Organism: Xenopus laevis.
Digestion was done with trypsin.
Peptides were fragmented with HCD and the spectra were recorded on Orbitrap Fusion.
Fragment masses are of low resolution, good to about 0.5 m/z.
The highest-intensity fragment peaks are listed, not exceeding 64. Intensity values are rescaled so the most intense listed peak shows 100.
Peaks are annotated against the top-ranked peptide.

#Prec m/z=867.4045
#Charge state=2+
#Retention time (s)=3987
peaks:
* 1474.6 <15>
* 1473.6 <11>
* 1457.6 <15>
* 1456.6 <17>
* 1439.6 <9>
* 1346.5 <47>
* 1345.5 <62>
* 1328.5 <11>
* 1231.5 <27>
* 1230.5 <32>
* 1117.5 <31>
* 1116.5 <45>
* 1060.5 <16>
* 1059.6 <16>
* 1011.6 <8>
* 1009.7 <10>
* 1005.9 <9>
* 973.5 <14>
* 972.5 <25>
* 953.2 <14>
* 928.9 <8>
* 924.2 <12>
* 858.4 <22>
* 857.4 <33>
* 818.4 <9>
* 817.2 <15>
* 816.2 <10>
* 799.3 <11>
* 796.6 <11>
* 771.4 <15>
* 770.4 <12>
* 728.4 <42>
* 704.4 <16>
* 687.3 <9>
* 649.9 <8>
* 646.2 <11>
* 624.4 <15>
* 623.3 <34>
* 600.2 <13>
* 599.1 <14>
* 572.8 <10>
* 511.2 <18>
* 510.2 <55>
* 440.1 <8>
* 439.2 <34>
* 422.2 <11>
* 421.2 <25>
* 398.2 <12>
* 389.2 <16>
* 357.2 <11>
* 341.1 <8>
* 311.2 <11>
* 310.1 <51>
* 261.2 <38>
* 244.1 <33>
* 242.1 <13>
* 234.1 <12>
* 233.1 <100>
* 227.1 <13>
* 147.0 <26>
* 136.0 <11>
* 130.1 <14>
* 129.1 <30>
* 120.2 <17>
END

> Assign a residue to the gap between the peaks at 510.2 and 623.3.
The residue mass of leucine or isoleucine (L/I) is 113.1, which matches the gap of 113.1.

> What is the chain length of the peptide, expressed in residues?
Its length is 15 residues.

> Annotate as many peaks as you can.
129.1 [y1-H2O]; 136.0 [imm Y]; 147.0 [y1]; 233.1 [a2]; 261.2 [b2]; 310.1 [y2]; 389.2 [b3]; 439.2 [y3]; 440.1 [y3 isotope]; 510.2 [y4]; 511.2 [y4 isotope]; 623.3 [y5]; 624.4 [y5 isotope]; 728.4 [y13-H2O 2+]; 770.4 [y6]; 857.4 [y7]; 972.5 [y8]; 973.5 [y8 isotope]; 1059.6 [y9]; 1116.5 [y10]; 1117.5 [y10 isotope]; 1230.5 [y11]; 1231.5 [y11 isotope]; 1328.5 [y12-NH3]; 1345.5 [y12]; 1346.5 [y12 isotope]; 1456.6 [y13-NH3]; 1457.6 [y13-NH3 isotope]; 1473.6 [y13]

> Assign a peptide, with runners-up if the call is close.
FLQDNGSDSFLAEYK (0.99)

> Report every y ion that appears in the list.
y1, y2, y3, y4, y5, y6, y7, y8, y9, y10, y11, y12 and y13.

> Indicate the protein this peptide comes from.
peptidylprolyl isomerase (fkbp3.L, Q3B8M1), residues 29 to 43 (other genes whose proteins hold it: 1).

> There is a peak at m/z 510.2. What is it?
The annotation at m/z 510.2 is y4, which stands for the last 4 residues (AEYK), charge 1+.

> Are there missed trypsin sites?
There are none.